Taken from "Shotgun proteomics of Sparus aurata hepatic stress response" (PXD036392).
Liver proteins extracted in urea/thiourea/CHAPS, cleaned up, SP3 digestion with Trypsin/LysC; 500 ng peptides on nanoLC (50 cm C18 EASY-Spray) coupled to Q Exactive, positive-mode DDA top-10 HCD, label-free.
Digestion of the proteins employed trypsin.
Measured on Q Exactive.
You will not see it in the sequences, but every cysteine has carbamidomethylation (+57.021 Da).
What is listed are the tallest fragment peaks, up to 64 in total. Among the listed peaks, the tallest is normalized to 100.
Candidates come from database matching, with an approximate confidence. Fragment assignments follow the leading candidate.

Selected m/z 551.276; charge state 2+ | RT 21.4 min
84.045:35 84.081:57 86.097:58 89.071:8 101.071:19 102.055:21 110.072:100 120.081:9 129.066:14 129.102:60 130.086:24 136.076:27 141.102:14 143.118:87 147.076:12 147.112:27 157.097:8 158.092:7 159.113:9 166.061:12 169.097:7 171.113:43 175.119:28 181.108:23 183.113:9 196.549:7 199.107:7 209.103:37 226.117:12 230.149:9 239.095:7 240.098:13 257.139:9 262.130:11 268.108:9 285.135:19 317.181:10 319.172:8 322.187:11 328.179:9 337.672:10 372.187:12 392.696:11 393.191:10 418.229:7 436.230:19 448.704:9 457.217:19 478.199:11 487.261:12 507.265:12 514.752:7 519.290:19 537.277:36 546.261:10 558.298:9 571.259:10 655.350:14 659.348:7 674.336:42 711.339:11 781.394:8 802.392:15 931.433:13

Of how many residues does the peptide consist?
Residues: 9.

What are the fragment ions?
175.119 y1 +R; 322.187 y2 +F; 436.230 y3 +N; 537.277 y4 +T; 674.336 y5 +H; 337.672 y5 2+; 802.392 y6 +Q; 931.433 y7 +E; 171.113 b2 +GI; 158.092 y1-NH3; 392.696 y6-H2O 2+; 393.191 y6-NH3 2+; 457.217 y7-H2O 2+; 143.118 a2; 84.045 Imm-E-H2O; 86.097 Imm-L/I; 101.071 Imm-Q; 102.055 Imm-E; 110.072 Imm-H; 120.081 Imm-F

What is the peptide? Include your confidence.
GIEQHTNFR - confident, 99%
Probable co-eluting peptide: RGPSTPDPSTPAGAPSR [z=3] - 487.261 y5; 558.298 y6; 655.350 y7; 711.339 b7